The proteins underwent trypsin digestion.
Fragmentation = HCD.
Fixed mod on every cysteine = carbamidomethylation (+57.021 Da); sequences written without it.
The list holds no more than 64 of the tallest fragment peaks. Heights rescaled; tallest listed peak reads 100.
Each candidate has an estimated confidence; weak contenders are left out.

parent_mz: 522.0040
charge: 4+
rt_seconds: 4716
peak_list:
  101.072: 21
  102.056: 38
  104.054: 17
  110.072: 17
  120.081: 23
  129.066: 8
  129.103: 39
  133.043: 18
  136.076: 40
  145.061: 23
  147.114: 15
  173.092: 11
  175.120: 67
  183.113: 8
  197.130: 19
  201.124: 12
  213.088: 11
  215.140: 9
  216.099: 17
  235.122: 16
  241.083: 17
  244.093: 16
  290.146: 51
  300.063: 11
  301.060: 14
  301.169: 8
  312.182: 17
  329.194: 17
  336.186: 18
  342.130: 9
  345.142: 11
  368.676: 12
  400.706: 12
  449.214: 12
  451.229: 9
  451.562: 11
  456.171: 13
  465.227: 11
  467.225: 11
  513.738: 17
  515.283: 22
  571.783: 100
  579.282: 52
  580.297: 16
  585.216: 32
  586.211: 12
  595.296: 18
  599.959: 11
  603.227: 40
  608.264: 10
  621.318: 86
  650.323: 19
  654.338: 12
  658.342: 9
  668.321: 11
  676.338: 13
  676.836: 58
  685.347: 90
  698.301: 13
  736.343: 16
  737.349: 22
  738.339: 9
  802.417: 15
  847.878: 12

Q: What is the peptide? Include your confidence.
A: EETNEIQVVNEEPQRDR, 0.99

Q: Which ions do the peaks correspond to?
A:
mz,ion
175.12,y1 +R
290.15,y2 +D
336.19,y5++ +PQR
400.71,y6++ +E
465.23,y7++ +E
571.78,y9++ +VN
621.32,y10++ +V
685.35,y11++ +Q
603.23,b5
654.34,y5-NH3
513.74,y8-NH3++
676.34,y11-H2O++
676.84,y11-NH3++
241.08,b2-H2O
342.13,b3-H2O
456.17,b4-H2O
585.22,b5-H2O
698.30,b6-H2O
102.06,a1
216.10,TN internal
244.09,NE internal
345.14,ETN internal
101.07,imm. Q

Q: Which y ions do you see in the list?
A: y1, y2, y5, y6, y7, y9, y10 and y11.

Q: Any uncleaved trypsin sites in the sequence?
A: Missed cleavages: 1; C-terminal to R15.